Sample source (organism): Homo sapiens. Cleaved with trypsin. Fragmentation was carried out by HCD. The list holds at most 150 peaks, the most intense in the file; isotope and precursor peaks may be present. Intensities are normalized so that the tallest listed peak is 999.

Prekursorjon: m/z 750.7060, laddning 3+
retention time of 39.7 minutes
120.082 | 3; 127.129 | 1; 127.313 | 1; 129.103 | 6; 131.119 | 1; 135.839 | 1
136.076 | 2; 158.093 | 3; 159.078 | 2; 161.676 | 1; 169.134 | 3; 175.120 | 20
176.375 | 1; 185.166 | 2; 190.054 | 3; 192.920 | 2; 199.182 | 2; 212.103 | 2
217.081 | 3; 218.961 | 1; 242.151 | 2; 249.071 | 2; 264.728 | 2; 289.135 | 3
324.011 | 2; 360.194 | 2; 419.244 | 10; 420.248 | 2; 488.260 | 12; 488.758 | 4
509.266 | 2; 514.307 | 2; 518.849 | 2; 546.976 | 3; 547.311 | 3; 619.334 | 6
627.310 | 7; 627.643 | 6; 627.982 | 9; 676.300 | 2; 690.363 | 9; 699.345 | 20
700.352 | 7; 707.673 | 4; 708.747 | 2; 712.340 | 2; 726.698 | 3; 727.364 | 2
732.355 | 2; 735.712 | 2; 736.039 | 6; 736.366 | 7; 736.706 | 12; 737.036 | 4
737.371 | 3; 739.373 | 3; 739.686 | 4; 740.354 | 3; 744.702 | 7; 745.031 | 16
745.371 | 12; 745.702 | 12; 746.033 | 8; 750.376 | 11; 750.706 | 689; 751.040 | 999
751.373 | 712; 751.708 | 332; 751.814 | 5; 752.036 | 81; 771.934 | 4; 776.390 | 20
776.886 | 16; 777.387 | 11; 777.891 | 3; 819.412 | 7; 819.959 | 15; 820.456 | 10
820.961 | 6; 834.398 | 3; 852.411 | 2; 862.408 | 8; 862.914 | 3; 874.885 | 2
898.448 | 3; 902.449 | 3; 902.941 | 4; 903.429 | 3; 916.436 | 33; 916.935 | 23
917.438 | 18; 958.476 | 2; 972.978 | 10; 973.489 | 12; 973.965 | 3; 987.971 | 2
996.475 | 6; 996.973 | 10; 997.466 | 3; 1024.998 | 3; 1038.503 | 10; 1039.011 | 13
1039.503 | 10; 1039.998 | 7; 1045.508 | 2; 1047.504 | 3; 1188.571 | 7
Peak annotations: 120.082 immonium F, 158.093 y1-NH3, 175.120 y1, 242.151 b2, 289.135 y2-NH3, 419.244 y3, 420.248 y3 isotope, 488.260 y8^2+, 488.758 y8^2+ isotope, 619.334 y5, 627.310 y16^3+, 627.643 y16^3+ isotope, 627.982 y16^3+ 2nd isotope, 690.363 y6, 699.345 b6, 700.352 b6 isotope, 712.340 y12^2+, 744.702 prec-H2O^3+, 745.031 prec-NH3^3+, 745.371 prec-NH3^3+ isotope, 745.702 prec-NH3^3+ 2nd isotope, 746.033 prec-NH3^3+ 3rd isotope, 750.706 prec^3+, 751.040 prec^3+ isotope, 751.373 prec^3+ 2nd isotope, 751.708 prec^3+ 3rd isotope, 776.390 y13^2+, 776.886 y13^2+ isotope, 777.387 y13^2+ 2nd isotope, 777.891 y13^2+ 3rd isotope, 819.412 y7, 862.408 y15^2+, 862.914 y15^2+ isotope, 898.448 b8, 916.436 b16^2+, 916.935 b16^2+ isotope, 917.438 b16^2+ 2nd isotope, 958.476 y8-NH3, 972.978 b17^2+, 996.475 y17-NH3^2+, 996.973 y17-NH3^2+ isotope, 997.466 y17-NH3^2+ 2nd isotope, 1038.503 b18^2+, 1039.011 b18^2+ isotope, 1045.508 b9, 1188.571 y10-NH3
Shortlist: {"IQERGDQAFTEREAAEIMR": "near certain"}
Molecular formula: C93H152N30O33S
Calculated monoisotopic mass: 2249.0859 Da
Bond coverage: 14 of 18
Observed mass: 2249.096 Da
Order not fixed by the main ion series: I1-Q2, G5-D6, T10-E11, A15-E16